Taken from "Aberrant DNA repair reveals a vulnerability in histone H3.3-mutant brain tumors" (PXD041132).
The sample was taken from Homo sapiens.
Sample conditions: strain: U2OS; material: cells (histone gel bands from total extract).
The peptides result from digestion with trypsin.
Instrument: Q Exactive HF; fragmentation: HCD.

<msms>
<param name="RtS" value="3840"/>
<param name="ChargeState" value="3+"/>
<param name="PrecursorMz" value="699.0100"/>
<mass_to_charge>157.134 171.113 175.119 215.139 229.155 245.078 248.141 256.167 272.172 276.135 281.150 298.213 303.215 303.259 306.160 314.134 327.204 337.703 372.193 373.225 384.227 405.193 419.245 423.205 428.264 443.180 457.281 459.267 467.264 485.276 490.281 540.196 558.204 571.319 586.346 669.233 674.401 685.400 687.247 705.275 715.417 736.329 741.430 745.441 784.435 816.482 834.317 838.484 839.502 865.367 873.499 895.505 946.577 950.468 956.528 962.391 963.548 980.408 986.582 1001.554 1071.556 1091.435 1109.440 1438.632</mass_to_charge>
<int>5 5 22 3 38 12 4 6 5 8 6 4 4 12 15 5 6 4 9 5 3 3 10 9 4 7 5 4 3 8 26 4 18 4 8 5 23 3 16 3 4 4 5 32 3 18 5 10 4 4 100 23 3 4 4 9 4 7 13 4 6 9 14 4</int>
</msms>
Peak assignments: 175.119 [y1] | 306.160 [y2] | 419.245 [y3] | 490.281 [y4] | 674.401 [y5] | 337.703 [y5²⁺] | 745.441 [y6] | 373.225 [y6²⁺] | 816.482 [y7] | 873.499 [y8] | 986.582 [y9] | 276.135 [b2] | 423.205 [b3] | 736.329 [b6] | 865.367 [b7] | 980.408 [b8] | 1109.440 [b9] | 485.276 [y9-NH3²⁺] | 405.193 [b3-H2O] | 962.391 [b8-H2O] | 1091.435 [b9-H2O] | 248.141 [a2] | 171.113 [int IG] | 245.078 [int DE] | 256.167 [int AK[Propionyl]] | 314.134 [int PTD] | 327.204 [int AAK[Propionyl]] | 384.227 [int GAAK[Propionyl]] | 443.180 [int PTDE] | 558.204 [int PTDED] | 687.247 [int PTDEDE]
Rank 1: QFFPTDEDEIGAAK[Propionyl]ALMR (prob. 90%)
Molecular formula: C93H143N23O30S
Theoretical neutral mass: 2094.0092 Da
Intensity explained: 67%
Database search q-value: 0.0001
Source protein: Prolyl 4-hydroxylase subunit alpha-2 (P4HA2, O15460)
Position in protein: 121-138
Organism: Homo sapiens
Order not fixed by the main ion series: Q1-F2, P4-D6